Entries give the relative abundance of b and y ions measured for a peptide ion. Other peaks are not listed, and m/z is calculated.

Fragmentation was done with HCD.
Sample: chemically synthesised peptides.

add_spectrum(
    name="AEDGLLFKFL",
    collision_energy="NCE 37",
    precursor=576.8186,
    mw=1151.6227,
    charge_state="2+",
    ms2=[(132.1019, 21, "y1+"), (201.0870, 100, "b2+"), (279.1703, 43, "y2+"), (316.1139, 16, "b3+"), (373.1354, 20, "b4+"), (407.2653, 73, "y3+"), (486.2195, 13, "b5+"), (554.3337, 28, "y4+"), (599.3035, 6, "b6+"), (667.4178, 15, "y5+"), (837.5233, 4, "y7+"), (952.5502, 8, "y8+"), (1021.5353, 4, "b9+")]
)

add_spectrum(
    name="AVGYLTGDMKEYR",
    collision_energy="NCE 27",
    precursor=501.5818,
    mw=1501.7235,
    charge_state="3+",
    ms2=[(171.1128, 16, "b2+"), (175.1190, 3, "y1+"), (228.1343, 4, "b3+"), (338.1823, 9, "y2+"), (363.6838, 3, "y5++"), (391.1976, 1, "b4+"), (421.1973, 1, "y6++"), (449.7080, 3, "y7++"), (467.2249, 3, "y3+"), (500.2318, 17, "y8++"), (556.7739, 25, "y9++"), (595.3198, 3, "y4+"), (638.3055, 7, "y10++"), (666.8163, 100, "y11++"), (716.3505, 4, "y12++"), (726.3604, 4, "y5+"), (841.3873, 2, "y6+"), (898.4088, 11, "y7+"), (999.4564, 14, "y8+"), (1112.5405, 3, "y9+")]
)

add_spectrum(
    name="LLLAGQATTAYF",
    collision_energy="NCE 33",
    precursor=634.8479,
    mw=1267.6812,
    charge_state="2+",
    ms2=[(166.0863, 100, "y1+"), (227.1754, 40, "b2+"), (329.1496, 56, "y2+"), (340.2595, 14, "b3+"), (411.2966, 4, "b4+"), (468.3181, 12, "b5+"), (596.3766, 7, "b6+"), (667.4138, 6, "b7+"), (768.4614, 6, "b8+"), (869.5091, 5, "b9+"), (940.5462, 5, "b10+"), (1103.6095, 4, "b11+")]
)

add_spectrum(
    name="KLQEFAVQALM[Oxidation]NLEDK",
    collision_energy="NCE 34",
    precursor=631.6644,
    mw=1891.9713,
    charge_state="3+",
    ms2=[(147.1128, 8, "y1+"), (242.1863, 2, "b2+"), (262.1397, 21, "y2+"), (323.6816, 3, "b5++"), (359.2001, 7, "b6++"), (370.2449, 4, "b3+"), (383.1760, 2, "y6++"), (391.1823, 13, "y3+"), (408.7343, 7, "b7++"), (439.7180, 8, "y7++"), (472.7636, 4, "b8++"), (475.2366, 2, "y8++"), (499.2875, 15, "b4+"), (504.2664, 9, "y4+"), (508.2822, 8, "b9++"), (539.2659, 1, "y9++"), (588.8001, 1, "y10++"), (618.3093, 27, "y5+"), (646.3559, 23, "b5+"), (717.3930, 100, "b6+"), (765.3447, 43, "y6+"), (816.4614, 47, "b7+"), (878.4288, 27, "y7+"), (944.5200, 12, "b8+"), (949.4659, 39, "y8+"), (1015.5571, 16, "b9+"), (1077.5245, 12, "y9+"), (1128.6411, 1, "b10+"), (1176.5929, 1, "y10+")]
)

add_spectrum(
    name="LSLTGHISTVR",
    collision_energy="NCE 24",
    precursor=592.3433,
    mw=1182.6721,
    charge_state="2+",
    ms2=[(175.1190, 16, "y1+"), (201.1234, 21, "b2+"), (274.1874, 4, "y2+"), (314.2074, 6, "b3+"), (356.7086, 11, "y6++"), (375.2350, 8, "y3+"), (385.2194, 16, "y7++"), (415.2551, 17, "b4+"), (435.7432, 59, "y8++"), (462.2671, 43, "y4+"), (472.2766, 4, "b5+"), (492.2853, 99, "y9++"), (535.8013, 100, "y10++"), (575.3511, 35, "y5+"), (609.3355, 24, "b6+"), (712.4100, 33, "y6+"), (722.4196, 19, "b7+"), (769.4315, 69, "y7+"), (809.4516, 4, "b8+"), (870.4792, 56, "y8+"), (910.4993, 2, "b9+"), (983.5632, 16, "y9+"), (1009.5677, 5, "b10+"), (1070.5953, 5, "y10+")]
)

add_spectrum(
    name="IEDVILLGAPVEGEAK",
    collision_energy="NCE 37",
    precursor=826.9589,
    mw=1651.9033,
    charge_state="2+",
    ms2=[(147.1128, 12, "y1+"), (218.1499, 13, "y2+"), (243.1339, 32, "b2+"), (347.1925, 3, "y3+"), (358.1609, 100, "b3+"), (404.2140, 33, "y4+"), (457.2293, 41, "b4+"), (533.2566, 28, "y5+"), (570.3134, 19, "b5+"), (632.3250, 5, "y6+"), (729.3777, 66, "y7+"), (800.4149, 15, "y8+"), (857.4363, 52, "y9+"), (970.5204, 26, "y10+"), (1083.6045, 23, "y11+"), (1196.6885, 5, "y12+")]
)

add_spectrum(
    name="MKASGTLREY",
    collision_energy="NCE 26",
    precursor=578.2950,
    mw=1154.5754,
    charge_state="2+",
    ms2=[(182.0812, 1, "y1+"), (260.1427, 24, "b2+"), (331.1798, 10, "b3+"), (418.2119, 3, "b4+"), (423.2367, 1, "b8++"), (467.2249, 2, "y3+"), (475.2333, 1, "b5+"), (487.7580, 4, "b9++"), (512.7747, 25, "y9++"), (576.2810, 1, "b6+"), (580.3090, 2, "y4+"), (681.3566, 3, "y5+"), (689.3651, 1, "b7+"), (738.3781, 12, "y6+"), (825.4101, 32, "y7+"), (845.4662, 1, "b8+"), (896.4472, 100, "y8+"), (1024.5422, 6, "y9+")]
)

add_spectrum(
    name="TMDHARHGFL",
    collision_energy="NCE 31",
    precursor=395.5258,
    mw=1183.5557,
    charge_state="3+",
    ms2=[(132.1019, 43, "y1+"), (279.1703, 16, "y2+"), (419.2275, 68, "y7++"), (425.1928, 16, "b7++"), (453.7036, 36, "b8++"), (473.2507, 12, "y4+"), (476.7410, 34, "y8++"), (542.2613, 24, "y9++"), (629.3518, 23, "y5+"), (700.3889, 100, "y6+"), (712.3195, 9, "b6+"), (837.4478, 20, "y7+"), (952.4748, 12, "y8+")]
)

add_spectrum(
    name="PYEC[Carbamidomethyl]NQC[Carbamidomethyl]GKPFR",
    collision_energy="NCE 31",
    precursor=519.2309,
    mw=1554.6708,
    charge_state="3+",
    ms2=[(175.1190, 22, "y1+"), (210.1237, 3, "y3++"), (261.1234, 24, "b2+"), (322.1874, 3, "y2+"), (382.6972, 4, "y6++"), (390.1660, 10, "b3+"), (419.2401, 100, "y3+"), (446.7265, 4, "y7++"), (503.7480, 12, "y8++"), (547.3351, 7, "y4+"), (550.1966, 5, "b4+"), (583.7633, 42, "y9++"), (604.3566, 34, "y5+"), (648.2846, 66, "y10++"), (664.2396, 4, "b5+"), (729.8163, 79, "y11++"), (764.3872, 27, "y6+"), (792.2981, 4, "b6+"), (892.4458, 12, "y7+"), (1006.4887, 10, "y8+"), (1166.5194, 7, "y9+")]
)